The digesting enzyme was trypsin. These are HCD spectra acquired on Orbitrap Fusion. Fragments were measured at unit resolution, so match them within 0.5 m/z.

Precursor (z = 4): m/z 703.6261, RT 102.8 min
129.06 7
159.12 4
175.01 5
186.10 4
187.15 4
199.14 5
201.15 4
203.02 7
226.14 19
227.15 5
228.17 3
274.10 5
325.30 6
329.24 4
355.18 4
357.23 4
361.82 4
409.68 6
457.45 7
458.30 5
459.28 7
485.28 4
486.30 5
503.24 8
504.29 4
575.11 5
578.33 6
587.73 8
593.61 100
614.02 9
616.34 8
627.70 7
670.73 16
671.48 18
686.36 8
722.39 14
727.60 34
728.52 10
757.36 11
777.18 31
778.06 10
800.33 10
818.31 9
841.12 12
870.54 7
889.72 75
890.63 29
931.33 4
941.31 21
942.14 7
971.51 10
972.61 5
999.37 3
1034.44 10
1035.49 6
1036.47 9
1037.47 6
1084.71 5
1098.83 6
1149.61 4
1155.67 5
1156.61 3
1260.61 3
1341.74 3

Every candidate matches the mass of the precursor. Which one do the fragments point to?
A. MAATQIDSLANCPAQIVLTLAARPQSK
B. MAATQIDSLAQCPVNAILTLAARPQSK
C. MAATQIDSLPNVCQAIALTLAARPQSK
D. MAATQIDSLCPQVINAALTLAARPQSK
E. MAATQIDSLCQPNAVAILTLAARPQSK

Option D, MAATQIDSLCPQVINAALTLAARPQSK. b and y ions matched to peaks: 17 for A, 18 for B, 20 for C, 29 for D and 21 for E.

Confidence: firm
Fragment ions: 459.28 (y4), 686.36 (y6), 757.36 (y7), 870.54 (y8), 971.51 (y9), 1084.71 (y10), 1155.67 (y11), 578.33 (y11(2+)), 614.02 (y12(2+)), 727.60 (y14(2+)), 777.18 (y15(2+)), 841.12 (y16(2+)), 889.72 (y17(2+)), 593.61 (y17(3+)), 941.31 (y18(2+)), 203.02 (b2), 274.10 (b3), 503.24 (b5), 616.34 (b6), 818.31 (b8), 931.33 (b9), 1034.44 (b10), 129.06 (y1-H2O), 1260.61 (y24-H2O(2+)), 357.23 (b4-H2O), 800.33 (b8-H2O), 175.01 (a2), 670.73 (y13(2+) or b13-H2O(2+)), 972.61 (y9 iso1), 1035.49 (b10 iso1), 1156.61 (y11 iso1)